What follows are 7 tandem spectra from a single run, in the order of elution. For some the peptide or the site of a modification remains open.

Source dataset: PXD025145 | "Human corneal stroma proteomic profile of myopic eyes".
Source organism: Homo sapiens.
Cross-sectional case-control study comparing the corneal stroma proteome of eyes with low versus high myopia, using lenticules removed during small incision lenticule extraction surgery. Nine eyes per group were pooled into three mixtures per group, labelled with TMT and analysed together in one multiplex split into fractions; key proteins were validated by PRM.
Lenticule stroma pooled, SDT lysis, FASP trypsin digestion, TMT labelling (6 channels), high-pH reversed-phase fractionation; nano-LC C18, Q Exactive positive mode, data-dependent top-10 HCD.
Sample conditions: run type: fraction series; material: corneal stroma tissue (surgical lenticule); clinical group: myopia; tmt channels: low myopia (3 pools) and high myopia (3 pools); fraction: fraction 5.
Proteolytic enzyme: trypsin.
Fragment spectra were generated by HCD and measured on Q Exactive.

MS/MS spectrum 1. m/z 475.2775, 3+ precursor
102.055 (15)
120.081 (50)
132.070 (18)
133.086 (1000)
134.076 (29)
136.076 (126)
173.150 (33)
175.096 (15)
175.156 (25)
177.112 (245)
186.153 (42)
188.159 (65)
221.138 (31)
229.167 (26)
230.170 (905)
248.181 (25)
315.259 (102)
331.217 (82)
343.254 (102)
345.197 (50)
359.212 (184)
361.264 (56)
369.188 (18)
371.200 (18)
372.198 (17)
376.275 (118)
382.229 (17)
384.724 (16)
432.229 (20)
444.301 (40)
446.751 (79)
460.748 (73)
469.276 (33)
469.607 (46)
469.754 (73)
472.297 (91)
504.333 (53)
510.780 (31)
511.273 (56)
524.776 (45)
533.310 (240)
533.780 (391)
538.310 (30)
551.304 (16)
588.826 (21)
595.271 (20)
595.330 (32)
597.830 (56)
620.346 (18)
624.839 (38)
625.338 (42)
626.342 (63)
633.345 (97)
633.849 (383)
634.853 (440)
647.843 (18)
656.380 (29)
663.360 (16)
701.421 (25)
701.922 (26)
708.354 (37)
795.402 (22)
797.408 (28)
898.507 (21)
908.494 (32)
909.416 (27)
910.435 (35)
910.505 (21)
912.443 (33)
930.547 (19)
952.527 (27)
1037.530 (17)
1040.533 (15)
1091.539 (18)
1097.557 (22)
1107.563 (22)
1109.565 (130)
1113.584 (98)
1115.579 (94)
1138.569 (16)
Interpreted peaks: 376.28 y1; 504.33 y2; 384.72 y4^2; 952.53 y6; 533.31 y7^2; 359.21 b1; 472.30 b2; 656.38 b4; 331.22 a1; 444.30 a2; 469.28 precursor-18^3; 102.06 Imm-E; 230.17 cleaved tag; 469.61 precursor-18^3 M+1
Candidate peptides:
1) [TMT6plex]-ELPSLEQK[TMT6plex] plus a sodium ion in place of a proton (+21.982 Da), site not determined | about even, 40%

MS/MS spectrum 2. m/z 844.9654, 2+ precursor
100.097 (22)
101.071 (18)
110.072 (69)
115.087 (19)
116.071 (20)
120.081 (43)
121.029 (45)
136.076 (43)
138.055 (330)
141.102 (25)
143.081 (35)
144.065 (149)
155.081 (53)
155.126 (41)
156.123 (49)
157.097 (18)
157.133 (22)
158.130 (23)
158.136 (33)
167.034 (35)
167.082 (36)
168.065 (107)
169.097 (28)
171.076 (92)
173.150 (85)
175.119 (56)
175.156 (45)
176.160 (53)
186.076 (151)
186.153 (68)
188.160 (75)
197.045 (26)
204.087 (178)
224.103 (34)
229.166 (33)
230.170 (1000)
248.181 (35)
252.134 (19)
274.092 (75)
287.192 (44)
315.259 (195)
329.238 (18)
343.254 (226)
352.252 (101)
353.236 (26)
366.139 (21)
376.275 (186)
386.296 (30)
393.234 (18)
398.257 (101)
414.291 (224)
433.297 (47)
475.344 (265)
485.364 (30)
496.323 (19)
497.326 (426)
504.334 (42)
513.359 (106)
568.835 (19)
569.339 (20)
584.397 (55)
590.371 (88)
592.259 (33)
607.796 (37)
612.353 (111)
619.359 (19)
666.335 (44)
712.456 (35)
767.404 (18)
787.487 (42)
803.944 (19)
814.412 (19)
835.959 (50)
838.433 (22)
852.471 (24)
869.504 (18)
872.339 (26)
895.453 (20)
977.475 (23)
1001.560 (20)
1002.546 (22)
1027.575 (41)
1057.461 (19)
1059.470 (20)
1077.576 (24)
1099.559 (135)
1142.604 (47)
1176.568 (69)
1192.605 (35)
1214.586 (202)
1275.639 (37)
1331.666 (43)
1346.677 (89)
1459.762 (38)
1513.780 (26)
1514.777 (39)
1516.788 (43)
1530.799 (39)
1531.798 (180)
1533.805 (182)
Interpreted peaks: 376.28 y1; 475.34 y2; 590.37 y3; 814.41 y5; 977.48 y6; 1176.57 y8; 1275.64 y9; 1346.68 y10; 343.25 b1; 414.29 b2; 513.36 b3; 584.40 b4; 712.46 b5; 1099.56 b8; 1214.59 b9; 315.26 a1; 386.30 a2; 485.36 a3; 835.96 precursor-18^2; 101.07 Imm-Q; 136.08 Imm-Y; 230.17 cleaved tag
Candidate peptides:
1) [TMT6plex]-IAVAQYSDDVK[TMT6plex] plus a sodium ion in place of a proton (+21.982 Da), site not determined | highly likely, 90%
Source protein: Collagen alpha-3(VI) chain (COL6A3, P12111)
Protein positions: 875-885

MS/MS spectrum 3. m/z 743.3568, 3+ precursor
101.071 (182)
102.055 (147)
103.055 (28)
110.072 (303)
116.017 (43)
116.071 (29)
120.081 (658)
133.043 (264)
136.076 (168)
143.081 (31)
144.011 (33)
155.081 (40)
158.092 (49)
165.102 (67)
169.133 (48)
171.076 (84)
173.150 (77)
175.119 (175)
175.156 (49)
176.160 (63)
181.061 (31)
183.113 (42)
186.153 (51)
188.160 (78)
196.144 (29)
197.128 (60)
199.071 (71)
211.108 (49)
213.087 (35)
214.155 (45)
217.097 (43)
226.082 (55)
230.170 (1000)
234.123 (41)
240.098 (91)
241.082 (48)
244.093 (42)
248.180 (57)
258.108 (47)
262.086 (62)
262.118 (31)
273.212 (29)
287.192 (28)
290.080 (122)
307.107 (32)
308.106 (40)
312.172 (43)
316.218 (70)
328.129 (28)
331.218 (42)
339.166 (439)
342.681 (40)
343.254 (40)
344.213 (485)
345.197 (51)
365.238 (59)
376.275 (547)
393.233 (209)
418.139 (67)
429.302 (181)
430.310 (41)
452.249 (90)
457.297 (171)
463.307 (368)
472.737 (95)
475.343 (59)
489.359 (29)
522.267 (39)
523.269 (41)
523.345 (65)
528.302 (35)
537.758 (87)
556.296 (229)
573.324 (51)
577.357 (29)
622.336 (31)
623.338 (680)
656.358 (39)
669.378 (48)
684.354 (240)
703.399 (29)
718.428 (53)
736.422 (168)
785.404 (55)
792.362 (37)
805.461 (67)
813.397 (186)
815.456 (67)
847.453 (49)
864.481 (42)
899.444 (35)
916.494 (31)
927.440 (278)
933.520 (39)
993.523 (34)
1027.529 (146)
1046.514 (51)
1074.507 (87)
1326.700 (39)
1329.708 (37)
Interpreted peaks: 376.28 y1; 463.31 y2; 623.34 y3; 312.17 y3^2; 736.42 y4; 864.48 y5; 993.52 y6; 393.23 b1; 556.30 b2; 684.35 b3; 813.40 b4; 927.44 b5; 1074.51 b6; 847.45 y5-17; 365.24 a1; 528.30 a2; 656.36 a3; 785.40 a4; 899.44 a5; 1046.51 a6; 418.14 internal-C[Carbamidomethyl]EQ; 101.07 Imm-Q; 102.06 Imm-E; 120.08 Imm-F; 133.04 Imm-C(cam); 136.08 Imm-Y; 230.17 cleaved tag
Candidate peptides:
1) [TMT6plex]-YYQENFC[Carbamidomethyl]EQIC[Carbamidomethyl]SK[TMT6plex] selected as M+1 | almost certain, 99%
Mods: a TMT 6/10/11-plex tag on the N-terminus, carbamidomethylation on C7, carbamidomethylation on C11 and a TMT 6/10/11-plex tag on K13
Formula: C92[13C]8H149N21[15N]2O30S2
Theoretical neutral mass: 2226.0491 Da
Source protein: Complement component C6 (C6, P13671)
Protein positions: 55-67
Order taken from the database: none

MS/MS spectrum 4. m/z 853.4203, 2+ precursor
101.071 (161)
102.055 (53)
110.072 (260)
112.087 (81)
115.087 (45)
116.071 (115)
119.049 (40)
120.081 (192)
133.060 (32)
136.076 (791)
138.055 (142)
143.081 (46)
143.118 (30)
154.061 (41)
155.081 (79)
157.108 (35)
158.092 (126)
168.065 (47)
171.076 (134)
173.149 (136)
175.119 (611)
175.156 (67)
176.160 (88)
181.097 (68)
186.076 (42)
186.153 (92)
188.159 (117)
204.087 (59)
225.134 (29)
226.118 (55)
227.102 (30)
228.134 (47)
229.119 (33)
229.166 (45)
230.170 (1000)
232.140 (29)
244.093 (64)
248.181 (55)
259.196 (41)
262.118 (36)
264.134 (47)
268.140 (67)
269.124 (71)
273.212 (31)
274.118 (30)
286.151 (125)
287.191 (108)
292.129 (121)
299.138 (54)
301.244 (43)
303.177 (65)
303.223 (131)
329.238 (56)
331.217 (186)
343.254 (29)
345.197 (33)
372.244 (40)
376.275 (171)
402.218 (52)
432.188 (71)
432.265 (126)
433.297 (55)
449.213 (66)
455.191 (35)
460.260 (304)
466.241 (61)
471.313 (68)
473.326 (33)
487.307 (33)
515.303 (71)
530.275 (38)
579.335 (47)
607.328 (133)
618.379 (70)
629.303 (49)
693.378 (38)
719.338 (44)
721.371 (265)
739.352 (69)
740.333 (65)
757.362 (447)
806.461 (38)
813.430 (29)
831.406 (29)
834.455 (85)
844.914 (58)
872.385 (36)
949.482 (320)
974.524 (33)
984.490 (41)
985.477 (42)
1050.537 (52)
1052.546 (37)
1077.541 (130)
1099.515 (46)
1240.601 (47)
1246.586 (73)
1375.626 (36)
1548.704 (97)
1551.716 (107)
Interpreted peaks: 175.12 y1; 303.18 y2; 466.24 y3; 629.30 y4; 757.36 y5; 872.39 y6; 985.48 y7; 1099.52 y8; 1246.59 y9; 1375.63 y10; 331.22 b1; 460.26 b2; 607.33 b3; 721.37 b4; 834.46 b5; 949.48 b6; 1077.54 b7; 1240.60 b8; 157.11 y1-18; 158.09 y1-17; 286.15 y2-17; 449.21 y3-17; 740.33 y5-17; 303.22 a1; 432.27 a2; 579.34 a3; 693.38 a4; 806.46 a5; 844.91 precursor-17^2; 228.13 internal-NL; 229.12 internal-LN[Deamidated]; 244.09 internal-N[Deamidated]Q; 262.12 internal-FN; 264.13 internal-QY-28; 292.13 internal-QY; 455.19 internal-QYY; 101.07 Imm-Q; 102.06 Imm-E; 112.09 Imm-R-17; 120.08 Imm-F; 136.08 Imm-Y; 230.17 cleaved tag
Candidate peptides:
1) [TMT6plex]-TEFNLN[Deamidated]QYYQR | almost certain, 99%
Mods: a TMT 6/10/11-plex tag on the N-terminus and deamidation on N6
Formula: C74[13C]4H113N18[15N]O24
Theoretical neutral mass: 1704.8310 Da
Source protein: Collagen alpha-1(XII) chain (COL12A1, Q99715)
Protein positions: 190-200
Order taken from the database: none

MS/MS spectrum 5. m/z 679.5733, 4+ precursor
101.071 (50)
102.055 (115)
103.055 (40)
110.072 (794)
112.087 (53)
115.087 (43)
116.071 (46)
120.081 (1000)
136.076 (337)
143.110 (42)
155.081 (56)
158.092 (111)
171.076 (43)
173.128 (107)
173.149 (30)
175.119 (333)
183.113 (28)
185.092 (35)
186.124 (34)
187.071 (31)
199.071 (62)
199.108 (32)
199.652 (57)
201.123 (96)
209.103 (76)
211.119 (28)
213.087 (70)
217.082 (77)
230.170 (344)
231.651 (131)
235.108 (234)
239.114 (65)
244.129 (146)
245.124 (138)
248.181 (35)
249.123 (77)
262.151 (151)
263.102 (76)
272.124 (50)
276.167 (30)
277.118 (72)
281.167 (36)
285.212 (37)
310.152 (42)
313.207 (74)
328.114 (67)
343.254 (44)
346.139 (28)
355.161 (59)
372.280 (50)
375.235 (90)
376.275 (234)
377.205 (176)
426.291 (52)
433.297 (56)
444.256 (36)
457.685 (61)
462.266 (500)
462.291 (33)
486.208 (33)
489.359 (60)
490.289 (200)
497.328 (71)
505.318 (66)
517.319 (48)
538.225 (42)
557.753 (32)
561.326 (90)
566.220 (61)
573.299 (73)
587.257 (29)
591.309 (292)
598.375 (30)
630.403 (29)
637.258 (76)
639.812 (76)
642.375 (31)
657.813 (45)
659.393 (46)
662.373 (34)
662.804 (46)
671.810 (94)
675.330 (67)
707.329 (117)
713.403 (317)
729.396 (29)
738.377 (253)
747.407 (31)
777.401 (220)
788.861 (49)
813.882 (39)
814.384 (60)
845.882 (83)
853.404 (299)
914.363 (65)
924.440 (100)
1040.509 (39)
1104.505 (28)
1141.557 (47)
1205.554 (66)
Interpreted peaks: 175.12 y1; 262.15 y2; 375.24 y3; 462.27 y4; 591.31 y5; 738.38 y6; 853.40 y7; 924.44 y8; 377.21 b1; 490.29 b2; 561.33 b3; 662.37 b4; 777.40 b5; 1104.51 b8; 1205.55 b9; 671.81 b10^2; 707.33 b11^2; 788.86 b12^2; 845.88 b13^2; 158.09 y1-17; 245.12 y2-17; 444.26 y4-18; 573.30 y5-18; 426.29 b2-64; 497.33 b3-64; 598.38 b4-64; 713.40 b5-64; 1040.51 b8-64; 1141.56 b9-64; 662.80 b10-18^2; 462.29 a2; 173.13 internal-SL-28; 183.11 internal-SL-18; 185.09 internal-DP-28; 187.07 internal-AD; 199.07 internal-TD-18; 201.12 internal-SL; 209.10 internal-HA; 211.12 internal-TH-28; 213.09 internal-DP; 217.08 internal-TD; 235.11 internal-AY; 239.11 internal-TH; 249.12 internal-FE-28; 263.10 internal-DF; 277.12 internal-FE; 310.15 internal-THA; 328.11 internal-DPD; 486.21 internal-HAYN; 566.22 internal-PDDTH; 637.26 internal-PDDTHA; 102.06 Imm-E; 110.07 Imm-H; 112.09 Imm-R-17; 120.08 Imm-F; 136.08 Imm-Y; 230.17 cleaved tag
Candidate peptides:
1) [TMT6plex]-M[Oxidation]IATDPDDTHAYNVADFESLSR selected as M+2 | almost certain, 99%
Mods: a TMT 6/10/11-plex tag on the N-terminus and oxidation on M1
Formula: C113[13C]4H178N29[15N]O42S
Theoretical neutral mass: 2712.2540 Da
Source protein: Collagen alpha-1(XII) chain (COL12A1, Q99715)
Protein positions: 1345-1366
Order taken from the database: P6-D8

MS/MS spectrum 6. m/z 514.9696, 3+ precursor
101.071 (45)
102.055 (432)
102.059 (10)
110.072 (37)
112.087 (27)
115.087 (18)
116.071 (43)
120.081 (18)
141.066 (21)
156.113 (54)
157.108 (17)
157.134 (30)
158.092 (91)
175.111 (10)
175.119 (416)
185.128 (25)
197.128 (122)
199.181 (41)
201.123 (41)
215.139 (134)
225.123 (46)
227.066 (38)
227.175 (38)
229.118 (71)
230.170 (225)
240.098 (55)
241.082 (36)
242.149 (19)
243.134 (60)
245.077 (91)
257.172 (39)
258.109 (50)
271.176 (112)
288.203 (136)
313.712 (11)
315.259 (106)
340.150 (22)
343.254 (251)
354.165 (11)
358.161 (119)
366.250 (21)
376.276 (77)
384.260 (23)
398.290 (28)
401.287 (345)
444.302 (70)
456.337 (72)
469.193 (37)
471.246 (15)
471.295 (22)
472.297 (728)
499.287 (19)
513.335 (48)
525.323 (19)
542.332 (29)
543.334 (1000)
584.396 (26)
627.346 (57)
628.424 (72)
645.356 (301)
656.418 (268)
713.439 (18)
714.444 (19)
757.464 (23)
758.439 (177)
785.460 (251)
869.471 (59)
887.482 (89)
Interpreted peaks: 175.12 y1; 288.20 y2; 401.29 y3; 645.36 y5; 758.44 y6; 887.48 y7; 343.25 b1; 472.30 b2; 543.33 b3; 656.42 b4; 785.46 b5; 157.11 y1-18; 158.09 y1-17; 271.18 y2-17; 384.26 y3-17; 499.29 y4-17; 627.35 y5-18; 869.47 y7-18; 525.32 b3-18; 315.26 a1; 444.30 a2; 628.42 a4; 757.46 a5; 157.13 internal-AI-28; 185.13 internal-AI; 199.18 internal-LL-28; 201.12 internal-DL-28; 215.14 internal-IE-28; 225.12 internal-IE-18; 227.07 internal-ED-18; 227.18 internal-LL; 229.12 internal-DL; 243.13 internal-IE; 245.08 internal-ED; 340.15 internal-LED-18; 358.16 internal-LED; 471.25 internal-LEDL; 102.06 Imm-E; 112.09 Imm-R-17; 230.17 cleaved tag
Candidate peptides:
1) [TMT6plex]-IQ[Deamidated]AIELEDLLR | almost certain, 99%
Mods: a TMT 6/10/11-plex tag on the N-terminus and deamidation on Q2
Formula: C66[13C]4H120N15[15N]O22
Theoretical neutral mass: 1541.8868 Da
Source protein: Biglycan (BGN, P21810)
Protein positions: 241-251
Order taken from the database: E7-D8

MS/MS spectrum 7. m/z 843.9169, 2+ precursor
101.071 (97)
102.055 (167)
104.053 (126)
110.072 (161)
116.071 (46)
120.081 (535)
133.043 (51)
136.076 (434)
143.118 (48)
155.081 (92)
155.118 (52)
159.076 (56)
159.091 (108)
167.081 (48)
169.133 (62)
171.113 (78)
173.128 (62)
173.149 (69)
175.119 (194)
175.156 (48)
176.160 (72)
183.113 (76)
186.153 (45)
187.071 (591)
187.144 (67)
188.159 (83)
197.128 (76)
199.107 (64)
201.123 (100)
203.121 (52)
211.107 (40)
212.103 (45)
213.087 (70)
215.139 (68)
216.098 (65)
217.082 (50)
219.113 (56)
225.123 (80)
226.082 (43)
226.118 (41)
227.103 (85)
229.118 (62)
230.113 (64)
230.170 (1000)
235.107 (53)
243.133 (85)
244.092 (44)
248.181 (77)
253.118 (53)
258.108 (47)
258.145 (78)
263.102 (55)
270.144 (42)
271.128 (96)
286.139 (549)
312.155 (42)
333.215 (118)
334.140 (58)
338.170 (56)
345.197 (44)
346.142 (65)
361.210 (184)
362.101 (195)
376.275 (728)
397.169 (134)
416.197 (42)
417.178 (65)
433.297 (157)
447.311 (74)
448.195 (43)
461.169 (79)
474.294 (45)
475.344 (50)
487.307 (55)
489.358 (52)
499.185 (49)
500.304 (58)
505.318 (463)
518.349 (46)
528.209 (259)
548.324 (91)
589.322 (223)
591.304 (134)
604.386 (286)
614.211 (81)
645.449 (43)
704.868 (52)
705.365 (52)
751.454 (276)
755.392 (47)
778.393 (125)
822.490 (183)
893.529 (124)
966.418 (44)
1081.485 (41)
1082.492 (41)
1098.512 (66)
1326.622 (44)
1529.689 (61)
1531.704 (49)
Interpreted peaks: nothing assigned
Candidate peptides: unassigned